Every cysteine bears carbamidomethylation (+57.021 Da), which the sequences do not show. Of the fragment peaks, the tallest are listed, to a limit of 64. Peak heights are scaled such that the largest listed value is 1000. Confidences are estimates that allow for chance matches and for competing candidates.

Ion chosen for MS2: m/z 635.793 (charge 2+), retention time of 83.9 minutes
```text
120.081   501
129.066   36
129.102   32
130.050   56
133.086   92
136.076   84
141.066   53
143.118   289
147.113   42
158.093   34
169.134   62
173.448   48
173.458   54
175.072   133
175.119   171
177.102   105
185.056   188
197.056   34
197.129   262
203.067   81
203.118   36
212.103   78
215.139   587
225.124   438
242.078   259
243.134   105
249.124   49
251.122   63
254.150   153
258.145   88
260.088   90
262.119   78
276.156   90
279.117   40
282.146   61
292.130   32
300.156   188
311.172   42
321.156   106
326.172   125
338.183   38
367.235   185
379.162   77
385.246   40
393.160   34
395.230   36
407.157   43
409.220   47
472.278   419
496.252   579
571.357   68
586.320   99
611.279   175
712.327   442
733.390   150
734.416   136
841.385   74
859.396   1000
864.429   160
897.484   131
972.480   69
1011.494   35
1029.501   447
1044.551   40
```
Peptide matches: {"DSGFMFNPVEK": "almost certain"}
PTMs: none
Cleavages seen: 8 of 10
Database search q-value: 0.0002
Matched peaks:
imm. F 120.081
y1-H2O 129.102
y1 147.113
a2 175.072
b2-H2O 185.056
b2 203.067
b3-H2O 242.078
y2-H2O 258.145
b3 260.088
y2 276.156
internal SGF 292.130
internal NPV 311.172
internal PVE 326.172
a4 379.162
internal MFN 393.160
b4 407.157
y4 472.278
y5 586.320
y6 733.390
y7 864.429
y8 1011.494
Apparently also in the isolation window: ELGIFTDSAYR/2 at m/z 636.32, with y1 175.119, b2 243.134, b3 300.156, y2 338.183, y3 409.220, y4 496.252, y5 611.279, y6 712.327, y7 859.396, y8 972.480, y9 1029.501

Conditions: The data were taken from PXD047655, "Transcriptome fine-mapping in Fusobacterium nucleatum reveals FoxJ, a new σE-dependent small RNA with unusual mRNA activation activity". The sample was obtained from Fusobacterium nucleatum subsp. nucleatum ATCC 23726. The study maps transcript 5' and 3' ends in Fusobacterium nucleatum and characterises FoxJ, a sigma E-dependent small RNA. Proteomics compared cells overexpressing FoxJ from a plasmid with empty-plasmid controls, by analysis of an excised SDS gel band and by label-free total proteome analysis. Experimental condition: strain: ATCC 23726; material: cells; genome: NZ_CP028109.1. The peptides result from digestion with trypsin. Acquired on Orbitrap Fusion with HCD.